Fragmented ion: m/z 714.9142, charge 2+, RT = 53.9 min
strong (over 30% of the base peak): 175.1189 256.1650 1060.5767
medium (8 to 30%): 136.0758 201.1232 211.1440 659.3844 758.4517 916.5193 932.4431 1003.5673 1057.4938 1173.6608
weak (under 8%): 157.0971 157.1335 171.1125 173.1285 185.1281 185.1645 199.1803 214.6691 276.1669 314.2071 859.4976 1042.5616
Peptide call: VGVLGSGTVGTQVVR [0.99]
Modified residues: none
Elemental formula: C61H109N19O20
Calculated mass: 1427.8096 Da
Explained intensity: 74%
Measured neutral mass: 1427.814 Da
Order not shown by the fragments: V1-G2, G5-S6, G10-V14
Peak assignments: 157.10 is b2+ | 171.11 is LG internal | 173.13 is TV-CO internal | 175.12 is y1+ | 201.12 is TV internal | 256.17 is b3+ | 659.38 is y6+ | 758.45 is y7+ | 859.50 is y8+ | 916.52 is y9+ | 1042.56 is y11-H2O+ | 1060.58 is y11+ | 1173.66 is y12+

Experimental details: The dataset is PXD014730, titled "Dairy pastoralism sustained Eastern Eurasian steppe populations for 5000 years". The sample: organism: Homo sapiens (ancient); material: dental calculus; extract: demineralized, SP3 protein extraction. The protease here was trypsin. The experiment used Q Exactive as its mass spectrometer.